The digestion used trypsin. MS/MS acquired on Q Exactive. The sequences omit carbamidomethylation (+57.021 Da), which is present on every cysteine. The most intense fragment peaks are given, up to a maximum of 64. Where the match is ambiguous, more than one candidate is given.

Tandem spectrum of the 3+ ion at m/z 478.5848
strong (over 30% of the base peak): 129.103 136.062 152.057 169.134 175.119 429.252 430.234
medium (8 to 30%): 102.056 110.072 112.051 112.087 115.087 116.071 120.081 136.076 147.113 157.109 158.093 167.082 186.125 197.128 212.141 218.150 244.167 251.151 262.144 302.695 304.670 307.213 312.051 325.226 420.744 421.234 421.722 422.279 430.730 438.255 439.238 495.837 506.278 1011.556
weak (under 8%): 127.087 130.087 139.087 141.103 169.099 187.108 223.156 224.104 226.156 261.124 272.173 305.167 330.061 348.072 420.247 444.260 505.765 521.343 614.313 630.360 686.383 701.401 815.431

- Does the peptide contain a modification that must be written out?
  Yes (phosphorylation on S8).

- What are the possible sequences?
  KPVPVEGS[Phospho]LGKKD - 99%

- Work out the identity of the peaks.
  {"y4-H2O": 429.252, "y4-NH3": 430.234, "E immonium": 102.056, "b3": 325.226, "b4": 422.279, "y10-H3PO4++": 506.278, "y10-H3PO4": 1011.556, "b3-H2O": 307.213, "y2": 262.144, "y8-H3PO4": 815.431, "y7-H3PO4": 686.383, "b5": 521.343, "b2": 226.156, "y3-NH3++": 187.108}

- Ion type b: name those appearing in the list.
  b2, b3, b4 and b5.

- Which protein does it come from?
  Amino acid permease (NCU05776, V5IKP7), residues 549 to 561.